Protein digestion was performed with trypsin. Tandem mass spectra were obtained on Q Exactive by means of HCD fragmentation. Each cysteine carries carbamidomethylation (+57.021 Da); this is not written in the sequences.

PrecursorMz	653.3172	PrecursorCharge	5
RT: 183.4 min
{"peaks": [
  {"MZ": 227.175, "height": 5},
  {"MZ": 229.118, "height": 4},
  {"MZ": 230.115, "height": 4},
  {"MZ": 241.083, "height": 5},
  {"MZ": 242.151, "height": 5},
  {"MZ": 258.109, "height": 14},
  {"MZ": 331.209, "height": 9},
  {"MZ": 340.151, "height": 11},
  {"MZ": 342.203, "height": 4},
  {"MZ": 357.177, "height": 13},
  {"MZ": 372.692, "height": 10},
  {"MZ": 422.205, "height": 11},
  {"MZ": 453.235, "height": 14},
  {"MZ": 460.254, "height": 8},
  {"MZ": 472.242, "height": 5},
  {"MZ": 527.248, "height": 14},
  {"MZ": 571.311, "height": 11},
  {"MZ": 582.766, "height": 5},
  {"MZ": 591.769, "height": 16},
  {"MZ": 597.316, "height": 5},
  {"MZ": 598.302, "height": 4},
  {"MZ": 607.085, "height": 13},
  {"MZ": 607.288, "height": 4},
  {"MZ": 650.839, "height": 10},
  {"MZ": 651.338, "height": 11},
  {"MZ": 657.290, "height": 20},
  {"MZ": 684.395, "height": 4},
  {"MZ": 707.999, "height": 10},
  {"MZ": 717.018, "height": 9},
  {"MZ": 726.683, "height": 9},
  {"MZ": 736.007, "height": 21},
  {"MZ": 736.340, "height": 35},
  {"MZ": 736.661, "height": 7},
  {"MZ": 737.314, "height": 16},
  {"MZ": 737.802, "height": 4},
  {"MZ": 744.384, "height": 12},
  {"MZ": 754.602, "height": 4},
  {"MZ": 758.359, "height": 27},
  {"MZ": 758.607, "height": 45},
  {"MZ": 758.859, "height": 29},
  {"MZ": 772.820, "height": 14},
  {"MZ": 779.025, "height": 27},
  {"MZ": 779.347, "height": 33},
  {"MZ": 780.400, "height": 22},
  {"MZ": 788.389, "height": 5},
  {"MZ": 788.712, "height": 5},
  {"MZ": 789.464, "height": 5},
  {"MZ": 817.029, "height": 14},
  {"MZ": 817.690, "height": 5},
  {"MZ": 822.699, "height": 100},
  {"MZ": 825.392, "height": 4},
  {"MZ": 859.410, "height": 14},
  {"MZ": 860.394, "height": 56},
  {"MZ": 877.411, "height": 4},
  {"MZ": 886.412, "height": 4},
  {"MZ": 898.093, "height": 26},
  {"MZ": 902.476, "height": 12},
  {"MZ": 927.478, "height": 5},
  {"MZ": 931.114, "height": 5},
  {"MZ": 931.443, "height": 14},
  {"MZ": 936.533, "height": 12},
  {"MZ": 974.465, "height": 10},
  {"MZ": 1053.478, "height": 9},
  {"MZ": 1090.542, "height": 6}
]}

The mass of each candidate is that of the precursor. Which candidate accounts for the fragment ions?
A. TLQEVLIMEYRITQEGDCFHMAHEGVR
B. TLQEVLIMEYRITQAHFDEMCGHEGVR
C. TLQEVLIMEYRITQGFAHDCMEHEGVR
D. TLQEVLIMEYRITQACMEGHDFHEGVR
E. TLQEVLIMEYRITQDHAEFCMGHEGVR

Answer: D

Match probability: 0.99
Explained peaks: 227.175 -> LI internal, 229.118 -> EV internal, 230.115 -> TQ internal, 242.151 -> LQ internal, 258.109 -> QE internal, 331.209 -> y3, 342.203 -> EVL internal, 357.177 -> QEV internal, 372.692 -> y6^2, 460.254 -> y4, 472.242 -> b4, 527.248 -> y9^2, 571.311 -> b5, 582.766 -> y10-H2O^2, 591.769 -> y10^2, 597.316 -> y5, 657.290 -> y11^2, 684.395 -> b6, 736.007 -> y18^3, 736.340 -> y18^3 M+1, 737.314 -> y12^2, 744.384 -> y6, 772.820 -> y13^2, 779.025 -> y19^3, 822.699 -> y20^3, 859.410 -> y7, 860.394 -> y21^3, 898.093 -> y22^3, 931.114 -> y23^3, 931.443 -> y23^3 M+1, 1053.478 -> y9